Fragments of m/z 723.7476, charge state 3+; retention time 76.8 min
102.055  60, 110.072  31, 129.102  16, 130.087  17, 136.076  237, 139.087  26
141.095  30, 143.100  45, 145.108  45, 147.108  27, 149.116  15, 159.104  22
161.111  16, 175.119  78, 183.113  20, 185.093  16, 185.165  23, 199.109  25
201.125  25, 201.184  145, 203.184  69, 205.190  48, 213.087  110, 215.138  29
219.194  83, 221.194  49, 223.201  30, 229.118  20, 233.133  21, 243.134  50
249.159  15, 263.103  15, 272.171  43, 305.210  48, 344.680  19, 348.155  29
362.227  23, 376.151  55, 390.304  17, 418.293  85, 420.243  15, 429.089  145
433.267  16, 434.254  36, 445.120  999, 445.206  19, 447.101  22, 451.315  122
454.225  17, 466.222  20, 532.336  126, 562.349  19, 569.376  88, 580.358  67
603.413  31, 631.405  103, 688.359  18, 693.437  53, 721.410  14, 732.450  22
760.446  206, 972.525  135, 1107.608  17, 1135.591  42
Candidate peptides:
  (+304.21)-LNVEPDYLEVLEK(+304.21) (almost certain, 99%)
Elemental formula: C85[13C]14H161N21[15N]2O30
Monoisotopic mass: 2168.2190 Da
Backbone bonds with an ion: 9 of 12
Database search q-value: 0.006
From protein: SLIT and NTRK-like family, member 5 (Slitrk5, M0R9U3)
Precursor neutral mass: 2168.221 Da
Order not fixed by the main ion series: P5-D6, L8-V10
Interpreted peaks:
102.055  60 immonium E, 110.072  31 ?, 129.102  16 ?, 130.087  17 ?, 136.076  237 immonium Y, 139.087  26 ?
141.095  30 ?, 143.100  45 ?, 145.108  45 ?, 147.108  27 ?, 149.116  15 ?, 159.104  22 ?
161.111  16 ?, 175.119  78 ?, 183.113  20 ?, 185.093  16 ?, 185.165  23 ?, 199.109  25 ?
201.125  25 ?, 201.184  145 ?, 203.184  69 ?, 205.190  48 ?, 213.087  110 ?, 215.138  29 ?
219.194  83 ?, 221.194  49 ?, 223.201  30 ?, 229.118  20 ?, 233.133  21 ?, 243.134  50 ?
249.159  15 ?, 263.103  15 ?, 272.171  43 ?, 305.210  48 whole tag, 344.680  19 ?, 348.155  29 ?
362.227  23 ?, 376.151  55 int PDY, 390.304  17 a1+, 418.293  85 b1+, 420.243  15 ?, 429.089  145 ?
433.267  16 ?, 434.254  36 ?, 445.120  999 ?, 445.206  19 ?, 447.101  22 ?, 451.315  122 y1+
454.225  17 ?, 466.222  20 ?, 532.336  126 b2+, 562.349  19 y2-H2O+, 569.376  88 ?, 580.358  67 y2+
603.413  31 a3+, 631.405  103 b3+, 688.359  18 ?, 693.437  53 y3+, 721.410  14 ?, 732.450  22 a4+
760.446  206 b4+, 972.525  135 b6+, 1107.608  17 ?, 1135.591  42 b7+

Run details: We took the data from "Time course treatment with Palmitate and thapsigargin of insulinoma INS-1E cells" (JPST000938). Derived from Rattus rattus. Sample conditions: material: INS-1E insulinoma cells; strain: INS-1E. Digestion was done with trypsin. Acquisition: HCD on LTQ Orbitrap Velos.